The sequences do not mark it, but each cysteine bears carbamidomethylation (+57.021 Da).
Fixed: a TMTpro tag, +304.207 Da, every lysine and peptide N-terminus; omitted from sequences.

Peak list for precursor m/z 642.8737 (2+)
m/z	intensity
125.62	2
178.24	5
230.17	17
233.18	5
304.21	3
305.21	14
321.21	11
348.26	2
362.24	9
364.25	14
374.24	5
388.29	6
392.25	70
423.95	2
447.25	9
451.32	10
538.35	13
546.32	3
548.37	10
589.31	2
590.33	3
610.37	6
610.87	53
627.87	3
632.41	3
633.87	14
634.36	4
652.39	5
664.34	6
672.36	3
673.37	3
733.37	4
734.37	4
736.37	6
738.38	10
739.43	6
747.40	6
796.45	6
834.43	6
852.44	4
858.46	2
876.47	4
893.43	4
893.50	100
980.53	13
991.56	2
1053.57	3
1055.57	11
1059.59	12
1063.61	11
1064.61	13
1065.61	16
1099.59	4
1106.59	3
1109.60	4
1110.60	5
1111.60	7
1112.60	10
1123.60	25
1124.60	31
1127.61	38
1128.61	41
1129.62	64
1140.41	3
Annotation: 451.32 -> y1, 538.35 -> y2, 652.39 -> y3, 739.43 -> y4, 796.45 -> y5, 893.50 -> y6, 447.25 -> y6++, 392.25 -> b1, 546.32 -> b3, 747.40 -> b5, 834.43 -> b6, 876.47 -> y6-NH3, 364.25 -> a1, 633.87 -> p-H2O++, 634.36 -> p-NH3++, 305.21 -> cleaved tag
Possible identities:
* SPGSNSK (99%)
Modified residues: only the fixed ones
Chemical formula: C42[13C]14H95N11[15N]4O18
Calculated mass: 1283.7331 Da
Error: -0.2 ppm
Matched intensity: 36%
Bond coverage: 6 of 6
Source protein: General transcription factor II-I (GTF2I, P78347)
Species: Homo sapiens
Measured neutral mass: 1283.733 Da
Order not fixed by the main ion series: none

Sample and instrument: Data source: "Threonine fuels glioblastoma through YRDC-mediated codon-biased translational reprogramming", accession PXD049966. Sample origin: Homo sapiens. Cleaved with trypsin. Mass spectrometer Orbitrap Fusion Lumos, fragmentation HCD.